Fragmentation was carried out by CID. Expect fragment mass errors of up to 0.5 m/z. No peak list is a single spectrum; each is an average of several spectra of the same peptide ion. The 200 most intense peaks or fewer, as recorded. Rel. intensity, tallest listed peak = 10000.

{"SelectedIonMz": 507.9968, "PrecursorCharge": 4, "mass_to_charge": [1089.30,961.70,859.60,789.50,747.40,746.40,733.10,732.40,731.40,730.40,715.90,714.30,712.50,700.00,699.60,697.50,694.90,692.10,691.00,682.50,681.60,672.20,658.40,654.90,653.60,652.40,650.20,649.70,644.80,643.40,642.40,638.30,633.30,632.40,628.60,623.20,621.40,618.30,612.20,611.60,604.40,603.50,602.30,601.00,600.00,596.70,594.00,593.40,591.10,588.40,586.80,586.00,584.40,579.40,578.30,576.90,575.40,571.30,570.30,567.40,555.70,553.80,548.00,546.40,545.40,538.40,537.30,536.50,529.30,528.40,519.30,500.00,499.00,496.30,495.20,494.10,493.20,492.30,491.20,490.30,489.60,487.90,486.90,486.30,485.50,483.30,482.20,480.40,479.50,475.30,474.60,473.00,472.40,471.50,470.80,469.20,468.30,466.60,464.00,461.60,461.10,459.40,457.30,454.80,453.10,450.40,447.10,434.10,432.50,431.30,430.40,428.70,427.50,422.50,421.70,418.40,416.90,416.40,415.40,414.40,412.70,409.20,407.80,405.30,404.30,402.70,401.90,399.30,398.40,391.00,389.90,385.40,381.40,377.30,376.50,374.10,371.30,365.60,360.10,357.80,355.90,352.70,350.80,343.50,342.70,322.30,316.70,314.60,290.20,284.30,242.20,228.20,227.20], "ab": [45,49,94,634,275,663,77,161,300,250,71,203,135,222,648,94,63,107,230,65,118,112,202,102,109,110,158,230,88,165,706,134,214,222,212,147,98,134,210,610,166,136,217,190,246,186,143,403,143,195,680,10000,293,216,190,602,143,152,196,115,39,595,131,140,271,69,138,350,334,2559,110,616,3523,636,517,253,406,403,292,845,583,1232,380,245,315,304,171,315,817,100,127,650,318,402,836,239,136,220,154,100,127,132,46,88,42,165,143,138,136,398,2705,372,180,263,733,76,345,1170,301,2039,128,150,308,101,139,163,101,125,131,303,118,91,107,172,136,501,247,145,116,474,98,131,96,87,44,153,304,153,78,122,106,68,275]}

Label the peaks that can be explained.
ion	m/z
b3	371.30
y7²⁺	414.40
b7²⁺	430.40
y8²⁺	470.80
b8²⁺	487.90
y4	490.30
y4 iso1	491.20
y9²⁺	528.40
y10²⁺	586.00
b5	632.40
y11²⁺	642.40
y6	714.30
b6	746.40
b6 iso1	747.40

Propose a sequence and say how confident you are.
#1 KLENM(+15.99)NLDDILSHAEDR - secure

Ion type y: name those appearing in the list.
y4, y6, y7, y8, y9, y10 and y11.

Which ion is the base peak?
m/z 586.00 is identified as y10²⁺, representing the last 10 residues (DDILSHAEDR), charge 2+.

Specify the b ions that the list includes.
b3, b5, b6, b7 and b8.